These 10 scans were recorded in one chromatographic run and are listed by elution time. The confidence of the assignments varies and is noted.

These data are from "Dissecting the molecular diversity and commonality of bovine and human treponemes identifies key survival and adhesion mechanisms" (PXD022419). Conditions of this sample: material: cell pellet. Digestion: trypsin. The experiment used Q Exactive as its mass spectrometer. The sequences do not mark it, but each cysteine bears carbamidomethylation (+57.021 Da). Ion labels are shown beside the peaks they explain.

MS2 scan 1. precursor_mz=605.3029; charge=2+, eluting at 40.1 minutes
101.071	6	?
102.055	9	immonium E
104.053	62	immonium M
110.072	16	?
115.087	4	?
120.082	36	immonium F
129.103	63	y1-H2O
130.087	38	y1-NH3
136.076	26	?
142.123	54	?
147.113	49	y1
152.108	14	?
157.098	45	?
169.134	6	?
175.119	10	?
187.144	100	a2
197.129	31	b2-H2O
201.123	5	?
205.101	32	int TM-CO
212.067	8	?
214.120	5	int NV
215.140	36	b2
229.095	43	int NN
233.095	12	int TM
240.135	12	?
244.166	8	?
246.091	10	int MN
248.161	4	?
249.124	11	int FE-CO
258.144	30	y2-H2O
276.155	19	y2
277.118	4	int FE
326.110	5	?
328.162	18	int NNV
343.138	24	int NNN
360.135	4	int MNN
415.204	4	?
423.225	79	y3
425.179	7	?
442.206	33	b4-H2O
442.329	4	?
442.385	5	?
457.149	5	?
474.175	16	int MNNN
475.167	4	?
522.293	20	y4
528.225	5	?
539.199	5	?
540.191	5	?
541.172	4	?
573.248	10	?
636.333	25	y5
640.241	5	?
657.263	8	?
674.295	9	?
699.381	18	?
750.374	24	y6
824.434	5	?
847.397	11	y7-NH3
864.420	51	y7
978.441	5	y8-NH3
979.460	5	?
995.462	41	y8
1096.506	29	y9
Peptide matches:
* ITMNNNVFEK (confidence 99%)
Chemical formula: C52H84N14O17S
Calculated mass: 1208.5860 Da
Explained intensity: 75%
Source protein: Cyclic pyranopterin monophosphate synthase (moaC, A0A0B7GW09)
Position in protein: 34-43
Residues the ladder does not order: none

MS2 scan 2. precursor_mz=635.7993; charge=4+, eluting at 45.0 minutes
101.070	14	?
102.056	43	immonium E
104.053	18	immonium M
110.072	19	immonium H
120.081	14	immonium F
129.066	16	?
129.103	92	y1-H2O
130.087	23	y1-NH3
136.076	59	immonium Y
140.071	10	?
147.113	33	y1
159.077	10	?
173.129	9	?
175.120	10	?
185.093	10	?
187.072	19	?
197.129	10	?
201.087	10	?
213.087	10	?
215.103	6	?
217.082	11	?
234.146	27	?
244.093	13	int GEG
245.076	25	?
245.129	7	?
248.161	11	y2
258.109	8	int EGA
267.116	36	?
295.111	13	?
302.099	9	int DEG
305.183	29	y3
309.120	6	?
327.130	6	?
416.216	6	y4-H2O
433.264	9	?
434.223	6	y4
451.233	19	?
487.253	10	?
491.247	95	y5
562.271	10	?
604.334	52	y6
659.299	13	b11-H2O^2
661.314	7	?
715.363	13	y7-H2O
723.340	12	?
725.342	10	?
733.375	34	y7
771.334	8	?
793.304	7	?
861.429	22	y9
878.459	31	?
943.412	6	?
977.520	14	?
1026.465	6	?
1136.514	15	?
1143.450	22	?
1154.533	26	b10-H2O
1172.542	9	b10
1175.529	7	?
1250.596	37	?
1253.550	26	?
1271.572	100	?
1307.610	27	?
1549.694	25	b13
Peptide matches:
* MDKPFIHESSYVDEGAEIGEGTK at M+1 (confidence 90%)
Chemical formula: C110H167N27O40S
Calculated mass: 2538.1584 Da
Explained intensity: 51%
Residues the ladder does not order: M1-S10, Y11-D13, G15-A16

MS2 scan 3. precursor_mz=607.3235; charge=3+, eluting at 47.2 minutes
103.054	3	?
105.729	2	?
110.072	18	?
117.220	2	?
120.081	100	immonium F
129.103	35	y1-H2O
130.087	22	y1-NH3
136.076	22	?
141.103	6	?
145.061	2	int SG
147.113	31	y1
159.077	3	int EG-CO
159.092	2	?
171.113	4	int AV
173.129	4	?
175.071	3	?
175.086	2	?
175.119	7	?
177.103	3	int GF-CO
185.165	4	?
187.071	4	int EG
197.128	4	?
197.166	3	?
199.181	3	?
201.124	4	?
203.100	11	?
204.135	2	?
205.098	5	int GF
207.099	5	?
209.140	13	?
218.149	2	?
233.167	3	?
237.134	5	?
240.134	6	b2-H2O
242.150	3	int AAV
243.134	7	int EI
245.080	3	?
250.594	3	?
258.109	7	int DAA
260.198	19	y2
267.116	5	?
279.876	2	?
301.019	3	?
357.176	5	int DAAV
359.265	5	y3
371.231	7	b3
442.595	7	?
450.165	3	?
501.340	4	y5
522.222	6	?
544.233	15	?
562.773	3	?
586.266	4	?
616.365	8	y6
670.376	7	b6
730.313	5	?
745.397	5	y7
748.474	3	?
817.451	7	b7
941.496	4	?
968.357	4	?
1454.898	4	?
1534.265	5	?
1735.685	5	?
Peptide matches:
* KEILEGFSGNEDAAVIK (confidence 99%)
Chemical formula: C80H130N20O28
Calculated mass: 1818.9363 Da
Explained intensity: 58%
Source protein: Selenide, water dikinase (selD, A0A0B7GWY0)
Position in protein: 31-47
Residues the ladder does not order: K1-I3, L4-G6, S8-N10

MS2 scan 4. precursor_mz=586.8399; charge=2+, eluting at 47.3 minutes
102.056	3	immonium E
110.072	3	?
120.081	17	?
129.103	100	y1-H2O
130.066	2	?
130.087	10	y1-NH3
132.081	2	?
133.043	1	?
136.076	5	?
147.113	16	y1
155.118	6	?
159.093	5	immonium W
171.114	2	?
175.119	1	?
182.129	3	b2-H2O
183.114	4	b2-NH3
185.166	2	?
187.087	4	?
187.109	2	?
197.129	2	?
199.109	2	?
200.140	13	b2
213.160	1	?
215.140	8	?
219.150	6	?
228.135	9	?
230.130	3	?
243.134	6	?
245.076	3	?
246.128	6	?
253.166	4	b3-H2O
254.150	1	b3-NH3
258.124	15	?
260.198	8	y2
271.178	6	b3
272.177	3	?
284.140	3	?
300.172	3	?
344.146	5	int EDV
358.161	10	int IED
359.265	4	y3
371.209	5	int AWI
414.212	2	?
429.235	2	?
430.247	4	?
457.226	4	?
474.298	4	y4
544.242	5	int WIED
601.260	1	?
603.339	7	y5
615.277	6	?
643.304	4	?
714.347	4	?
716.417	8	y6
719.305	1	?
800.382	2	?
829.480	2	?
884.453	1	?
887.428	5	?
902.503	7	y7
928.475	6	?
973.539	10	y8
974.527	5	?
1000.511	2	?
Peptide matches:
* AKAWIEDVIK (confidence 99%)
Chemical formula: C55H89N13O15
Calculated mass: 1171.6601 Da
Explained intensity: 58%
Source protein: Phosphoenolpyruvate carboxykinase [GTP] (pckG, A0A0B7H049)
Position in protein: 11-20
Residues the ladder does not order: A1-K2

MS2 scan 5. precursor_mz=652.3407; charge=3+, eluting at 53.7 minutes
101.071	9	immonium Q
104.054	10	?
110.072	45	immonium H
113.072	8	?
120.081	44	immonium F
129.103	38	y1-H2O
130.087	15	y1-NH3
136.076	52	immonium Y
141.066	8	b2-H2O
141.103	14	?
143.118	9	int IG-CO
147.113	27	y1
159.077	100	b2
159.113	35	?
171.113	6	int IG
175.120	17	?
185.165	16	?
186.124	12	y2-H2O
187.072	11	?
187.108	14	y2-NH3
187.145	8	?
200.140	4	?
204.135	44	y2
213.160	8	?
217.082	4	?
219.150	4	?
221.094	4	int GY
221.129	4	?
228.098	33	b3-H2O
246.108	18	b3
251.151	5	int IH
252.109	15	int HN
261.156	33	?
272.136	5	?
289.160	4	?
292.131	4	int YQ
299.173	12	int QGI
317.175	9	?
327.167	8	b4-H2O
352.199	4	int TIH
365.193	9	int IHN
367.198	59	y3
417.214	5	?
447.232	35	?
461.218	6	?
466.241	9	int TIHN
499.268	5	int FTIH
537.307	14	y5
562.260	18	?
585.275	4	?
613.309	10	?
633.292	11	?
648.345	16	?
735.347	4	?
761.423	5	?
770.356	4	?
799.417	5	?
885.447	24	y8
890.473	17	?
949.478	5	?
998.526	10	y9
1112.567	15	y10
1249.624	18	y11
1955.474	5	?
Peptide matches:
* TGSVFTIHNIGYQGIYGK (confidence 99%)
Chemical formula: C90H135N23O26
Calculated mass: 1953.9949 Da
Explained intensity: 67%
Source protein: Glycogen synthase (glgA, A0A0B7GT63)
Position in protein: 162-179
Residues the ladder does not order: T1-G2, V4-I7, G11-Q13, G14-I15

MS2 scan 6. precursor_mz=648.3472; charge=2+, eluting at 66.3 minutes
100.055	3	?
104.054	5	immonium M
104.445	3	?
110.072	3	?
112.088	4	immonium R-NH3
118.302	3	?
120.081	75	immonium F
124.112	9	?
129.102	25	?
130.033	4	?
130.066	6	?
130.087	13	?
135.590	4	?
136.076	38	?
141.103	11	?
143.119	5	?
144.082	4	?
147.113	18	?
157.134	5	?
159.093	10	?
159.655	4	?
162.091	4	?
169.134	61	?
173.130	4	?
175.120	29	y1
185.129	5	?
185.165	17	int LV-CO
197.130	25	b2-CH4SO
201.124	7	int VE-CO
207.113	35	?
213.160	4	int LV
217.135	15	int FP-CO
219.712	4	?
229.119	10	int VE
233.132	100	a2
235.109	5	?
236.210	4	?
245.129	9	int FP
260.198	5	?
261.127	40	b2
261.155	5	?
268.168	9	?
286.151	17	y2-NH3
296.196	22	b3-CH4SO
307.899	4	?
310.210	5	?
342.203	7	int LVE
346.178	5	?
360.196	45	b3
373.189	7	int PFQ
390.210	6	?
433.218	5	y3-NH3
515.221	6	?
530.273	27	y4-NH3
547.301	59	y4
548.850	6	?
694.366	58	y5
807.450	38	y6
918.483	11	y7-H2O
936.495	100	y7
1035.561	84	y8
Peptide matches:
* M(ox)LVELFPFQR (confidence 99%)
Chemical formula: C61H94N14O15S
Calculated mass: 1294.6744 Da
Explained intensity: 71%
Source protein: DEAD/DEAH box helicase (FUT82_12490, A0AAE6M970)
Position in protein: 1-10
Residues the ladder does not order: M1-L2, P7-Q9

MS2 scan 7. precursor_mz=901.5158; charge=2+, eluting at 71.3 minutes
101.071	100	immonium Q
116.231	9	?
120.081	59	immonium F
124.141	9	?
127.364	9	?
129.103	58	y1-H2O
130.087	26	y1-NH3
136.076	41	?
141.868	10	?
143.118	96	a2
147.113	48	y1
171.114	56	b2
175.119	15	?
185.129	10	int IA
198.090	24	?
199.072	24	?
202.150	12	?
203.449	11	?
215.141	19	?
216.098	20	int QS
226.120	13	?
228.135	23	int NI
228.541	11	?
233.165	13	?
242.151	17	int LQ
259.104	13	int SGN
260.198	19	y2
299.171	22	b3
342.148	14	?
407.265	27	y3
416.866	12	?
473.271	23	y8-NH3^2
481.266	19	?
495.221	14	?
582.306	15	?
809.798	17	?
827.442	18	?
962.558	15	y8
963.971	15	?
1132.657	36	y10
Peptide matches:
* GLQSGNIAVNLQSIFIK (confidence 90%)
Chemical formula: C81H136N22O24
Calculated mass: 1801.0098 Da
Explained intensity: 66%
Residues the ladder does not order: G1-L2, S4-I7, A8-V9, N10-I14

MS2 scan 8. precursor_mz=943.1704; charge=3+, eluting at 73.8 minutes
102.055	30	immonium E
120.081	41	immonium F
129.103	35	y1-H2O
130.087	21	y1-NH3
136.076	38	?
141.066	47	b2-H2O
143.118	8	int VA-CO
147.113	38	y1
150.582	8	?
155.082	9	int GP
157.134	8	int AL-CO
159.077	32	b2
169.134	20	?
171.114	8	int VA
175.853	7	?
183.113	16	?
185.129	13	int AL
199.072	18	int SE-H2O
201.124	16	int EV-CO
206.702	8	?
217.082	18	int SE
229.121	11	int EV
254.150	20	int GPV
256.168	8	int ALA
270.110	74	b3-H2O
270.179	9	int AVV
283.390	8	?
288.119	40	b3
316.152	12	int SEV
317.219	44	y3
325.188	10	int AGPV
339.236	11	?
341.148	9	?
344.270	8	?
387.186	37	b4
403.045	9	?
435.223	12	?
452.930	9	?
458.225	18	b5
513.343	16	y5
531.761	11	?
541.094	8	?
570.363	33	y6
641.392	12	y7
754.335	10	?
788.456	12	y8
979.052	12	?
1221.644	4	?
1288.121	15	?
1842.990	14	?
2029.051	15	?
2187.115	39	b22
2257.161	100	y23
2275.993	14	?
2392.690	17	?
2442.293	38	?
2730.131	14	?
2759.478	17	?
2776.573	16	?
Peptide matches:
* ASEVALADDADVERITGAVVGFAGPVGLK (confidence 90%)
Chemical formula: C124H203N33O42
Calculated mass: 2826.4763 Da
Explained intensity: 69%
Source protein: Proline--tRNA ligase (proS, A0A0B7H3D2)
Position in protein: 318-346
Residues the ladder does not order: A1-S2, A7-G21, P25-V26, G27-L28

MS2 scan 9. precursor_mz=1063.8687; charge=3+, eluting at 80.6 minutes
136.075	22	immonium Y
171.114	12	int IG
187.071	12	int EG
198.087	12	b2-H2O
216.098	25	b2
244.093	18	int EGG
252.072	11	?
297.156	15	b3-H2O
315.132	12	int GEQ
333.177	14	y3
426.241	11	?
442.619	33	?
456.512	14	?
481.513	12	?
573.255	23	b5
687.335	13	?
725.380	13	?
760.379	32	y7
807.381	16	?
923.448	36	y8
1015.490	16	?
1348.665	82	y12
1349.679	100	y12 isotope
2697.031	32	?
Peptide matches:
* NTVEEIVTALQASEGGEIPTNIYGEQIGEK (confidence 60%)

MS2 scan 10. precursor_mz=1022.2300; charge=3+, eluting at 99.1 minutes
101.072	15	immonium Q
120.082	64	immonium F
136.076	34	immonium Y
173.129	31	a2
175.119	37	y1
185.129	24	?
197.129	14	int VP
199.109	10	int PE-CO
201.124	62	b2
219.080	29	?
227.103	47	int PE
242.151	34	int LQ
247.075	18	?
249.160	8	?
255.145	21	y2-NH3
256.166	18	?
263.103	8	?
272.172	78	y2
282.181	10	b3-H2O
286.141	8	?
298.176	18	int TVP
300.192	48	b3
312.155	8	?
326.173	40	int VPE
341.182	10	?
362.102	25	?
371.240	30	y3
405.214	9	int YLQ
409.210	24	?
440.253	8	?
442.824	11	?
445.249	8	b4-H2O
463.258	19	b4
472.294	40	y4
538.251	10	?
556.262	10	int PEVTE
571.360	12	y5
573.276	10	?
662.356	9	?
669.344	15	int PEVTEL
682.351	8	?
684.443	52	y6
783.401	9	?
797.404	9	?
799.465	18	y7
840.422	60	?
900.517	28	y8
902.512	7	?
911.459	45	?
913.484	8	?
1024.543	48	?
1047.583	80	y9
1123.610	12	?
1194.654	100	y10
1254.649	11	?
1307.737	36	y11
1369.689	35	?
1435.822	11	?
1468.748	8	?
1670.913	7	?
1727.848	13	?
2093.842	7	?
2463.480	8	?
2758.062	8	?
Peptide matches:
* SLVYLQSAVPEVTELQLFFTDLVTVPR (confidence 99%)
Chemical formula: C143H226N32O42
Calculated mass: 3063.6532 Da
Explained intensity: 65%
Source protein: Tryptophan--tRNA ligase (trpS, A0A0B7GX31)
Position in protein: 80-106
Residues the ladder does not order: S1-L2, L5-Q16